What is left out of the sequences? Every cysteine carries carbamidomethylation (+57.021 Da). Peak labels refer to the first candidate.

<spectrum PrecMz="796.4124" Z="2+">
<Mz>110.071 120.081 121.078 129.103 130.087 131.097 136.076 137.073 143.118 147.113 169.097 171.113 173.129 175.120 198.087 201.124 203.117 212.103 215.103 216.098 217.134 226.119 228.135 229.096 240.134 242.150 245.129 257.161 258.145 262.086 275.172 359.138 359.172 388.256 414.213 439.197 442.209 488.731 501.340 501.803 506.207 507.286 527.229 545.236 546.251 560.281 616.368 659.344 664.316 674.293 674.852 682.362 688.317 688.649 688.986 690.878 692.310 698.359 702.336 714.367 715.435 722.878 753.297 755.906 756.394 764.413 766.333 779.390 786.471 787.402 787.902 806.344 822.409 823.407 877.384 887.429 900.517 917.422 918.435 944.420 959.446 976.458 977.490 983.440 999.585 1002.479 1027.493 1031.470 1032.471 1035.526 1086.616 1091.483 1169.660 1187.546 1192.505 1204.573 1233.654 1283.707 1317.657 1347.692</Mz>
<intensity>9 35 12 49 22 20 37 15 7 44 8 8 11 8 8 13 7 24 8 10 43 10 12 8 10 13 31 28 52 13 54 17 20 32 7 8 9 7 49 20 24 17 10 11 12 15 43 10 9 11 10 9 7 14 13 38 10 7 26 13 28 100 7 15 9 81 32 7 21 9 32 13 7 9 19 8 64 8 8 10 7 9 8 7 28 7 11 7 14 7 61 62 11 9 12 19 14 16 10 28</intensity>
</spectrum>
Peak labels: 147.113 y1, 275.172 y2, 388.256 y3, 501.340 y4, 616.368 y5, 715.435 y6, 786.471 y7, 900.517 y8, 999.585 y9, 1086.616 y10, 1233.654 y11, 1347.692 y12, 722.878 y13++, 245.129 b2, 359.172 b3, 506.207 b4, 692.310 b6, 806.344 b7, 877.384 b8, 976.458 b9, 1091.483 b10, 1204.573 b11, 1317.657 b12, 129.103 y1-H2O, 130.087 y1-NH3, 257.161 y2-H2O, 258.145 y2-NH3, 1169.660 y11-CH4SO, 1283.707 y12-CH4SO, 690.878 y13-CH4SO++, 714.367 y13-NH3++, 442.209 b4-CH4SO, 674.293 b6-H2O, 1027.493 b10-CH4SO, 1187.546 b11-NH3, 217.134 a2, 664.316 a6, 764.413 p-CH4SO++, 787.402 p-H2O++, 787.902 p-NH3++, 143.118 int(AV-CO), 171.113 int(AV), 212.103 int(PN), 215.103 int(VD), 242.150 int(LQ), 262.086 int(NM[+15.9949]), 359.138 int(PNM[+15.9949]), 545.236 int(PNM[+15.9949]SV), 120.081 F immonium
Peptide: FPNM[+15.9949]SVNAVDLLQK
Conf.: 0.99
Formula: C70H114N18O22S; Calculated mass: 1590.8076 Da; Share of listed intensity explained: 70%; Backbone bonds with an ion: 13 of 13; Protein's organism: Arabidopsis thaliana; Measured neutral mass: 1590.810 Da

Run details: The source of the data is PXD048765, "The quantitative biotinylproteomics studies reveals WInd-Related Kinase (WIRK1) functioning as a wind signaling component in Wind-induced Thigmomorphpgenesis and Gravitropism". The specimen is from Arabidopsis thaliana. Analysis was carried out on Orbitrap Fusion Lumos.